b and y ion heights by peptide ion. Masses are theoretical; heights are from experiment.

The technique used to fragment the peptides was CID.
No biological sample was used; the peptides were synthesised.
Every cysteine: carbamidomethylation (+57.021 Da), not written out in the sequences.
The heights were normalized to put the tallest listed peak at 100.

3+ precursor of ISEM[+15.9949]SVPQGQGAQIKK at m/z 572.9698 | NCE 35
201.123	5	b2
275.208	1	y2
294.197	1	y5 2+
330.166	1	b3
386.737	1	y7 2+
388.292	1	y3
415.248	4	y8 2+
477.201	4	b4
479.277	3	y9 2+
516.350	2	y4
527.804	61	y10 2+
564.233	9	b5
577.338	1	y11 2+
587.388	1	y5
620.854	21	y12 2+
644.409	7	y6
663.302	8	b6
694.372	45	y13 2+
758.893	79	y14 2+
760.355	20	b7
772.468	2	y7
802.409	100	y15 2+
829.489	6	y8
888.413	1	b8
945.435	1	b9
957.548	1	y9
1054.600	8	y10
1073.493	1	b10
1130.515	1	b11
1153.669	1	y11
1240.701	1	y12
1329.610	1	b13
1442.694	1	b14

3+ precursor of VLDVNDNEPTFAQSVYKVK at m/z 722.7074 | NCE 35
213.160	21	b2
246.181	2	y2
269.173	1	y4 2+
318.708	3	y5 2+
328.187	100	b3
362.224	2	y6 2+
374.276	8	y3
426.253	5	y7 2+
427.255	38	b4
461.771	4	y8 2+
535.306	7	y9 2+
537.340	16	y4
541.298	24	b5
585.830	11	y10 2+
634.356	73	y11 2+
636.408	12	y5
656.325	36	b6
723.440	1	y6
770.368	9	b7
851.499	15	y7
899.411	6	b8
922.536	17	y8
960.971	16	b17 2+
1010.505	28	b18 2+
1097.511	2	b10
1170.652	4	y10
1244.579	1	b11
1267.704	6	y11
1315.616	1	b12
1396.747	1	y12
1443.675	1	b13
1510.790	1	y13

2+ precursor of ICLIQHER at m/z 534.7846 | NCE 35
175.119	7	y1
274.122	28	b2
285.143	1	y4 2+
304.162	15	y2
383.207	22	b6 2+
387.206	26	b3
398.227	9	y6 2+
441.220	24	y3
447.729	7	b7 2+
478.243	100	y7 2+
500.290	10	b4
569.279	22	y4
628.349	2	b5
682.363	28	y5
765.408	4	b6
795.447	42	y6
894.450	7	b7
955.478	11	y7

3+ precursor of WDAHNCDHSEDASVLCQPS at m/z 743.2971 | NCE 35
331.161	1	y3
373.151	1	b3
491.192	2	y4
510.210	1	b4
518.688	1	b8 2+
562.204	1	b9 2+
604.276	2	y5
624.253	1	b5
626.725	1	b10 2+
665.291	1	y12 2+
684.239	1	b11 2+
703.344	1	y6
719.757	1	b12 2+
722.804	1	y13 2+
763.273	2	b13 2+
790.376	1	y7
802.819	1	y14 2+
812.808	8	b14 2+
859.841	1	y15 2+
861.413	1	y8
869.350	15	b15 2+
899.310	1	b7
928.370	1	y16 2+
949.365	13	b16 2+
963.889	1	y17 2+
976.440	1	y9
1013.394	100	b17 2+
1036.369	1	b8
1061.921	1	b18 2+
1105.483	1	y10
1192.515	1	y11
1329.574	1	y12
1367.471	1	b11
1438.508	1	b12
1525.540	1	b13
1624.608	1	b14
1737.692	1	b15

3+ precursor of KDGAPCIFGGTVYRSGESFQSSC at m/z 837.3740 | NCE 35
235.124	1	b5 2+
244.129	1	b2
266.081	4	y2
301.151	1	b3
315.139	1	b6 2+
353.113	7	y3
372.188	3	b4
445.215	1	b8 2+
469.241	1	b5
481.171	5	y4
502.237	1	b10 2+
552.761	1	b11 2+
572.738	1	y10 2+
602.295	3	b12 2+
628.240	6	y5
629.271	2	b6
654.270	3	y11 2+
683.827	3	b13 2+
703.804	2	y12 2+
715.272	12	y6
742.355	6	b7
754.328	1	y13 2+
761.877	32	b14 2+
782.838	2	y14 2+
805.393	13	b15 2+
811.349	6	y15 2+
844.314	1	y7
884.883	4	y16 2+
889.424	4	b8
898.425	46	b17 2+
901.336	3	y8
941.425	1	y17 2+
941.941	22	b18 2+
946.445	1	b9
988.368	10	y9
1003.467	1	b10
1015.475	48	b19 2+
1069.967	13	y19 2+
1079.505	100	b20 2+
1104.514	2	b11
1105.486	3	y20 2+
1123.021	48	b21 2+
1133.996	1	y21 2+
1144.469	4	y10
1166.537	56	b22 2+
1191.510	1	y22 2+
1203.583	2	b12
1307.532	5	y11
1366.646	1	b13
1406.600	1	y12
1507.648	1	y13
1522.747	1	b14
1564.670	1	y14
1621.691	1	y15

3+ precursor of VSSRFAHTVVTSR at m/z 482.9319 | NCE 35
175.119	6	y1
182.103	1	y3 2+
187.108	4	b2
231.637	1	y4 2+
262.151	3	y2
274.140	1	b3
281.171	1	y5 2+
289.158	1	b5 2+
324.677	1	b6 2+
331.695	3	y6 2+
363.199	23	y3
393.206	73	b7 2+
400.225	9	y7 2+
430.241	9	b4
435.743	5	y8 2+
462.267	100	y4
493.264	16	b9 2+
509.277	2	y9 2+
561.336	59	y5
577.309	3	b5
587.328	5	y10 2+
593.322	2	b11 2+
630.844	22	y11 2+
636.838	5	b12 2+
648.346	25	b6
662.383	55	y6
674.360	38	y12 2+
785.405	18	b7
799.442	2	y7
870.479	1	y8
886.453	1	b8
1017.548	1	y9

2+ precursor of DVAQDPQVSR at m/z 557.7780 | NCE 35
175.119	1	y1
215.103	19	b2
262.151	18	y2
286.140	14	b3
293.669	1	y5 2+
351.182	1	y6 2+
361.219	5	y3
414.198	12	b4
415.212	11	y7 2+
450.730	100	y8 2+
489.278	1	y4
500.265	2	y9 2+
529.225	23	b5
586.331	54	y5
626.278	1	b6
701.358	61	y6
754.337	3	b7
829.416	26	y7
853.405	15	b8
900.453	29	y8
940.437	3	b9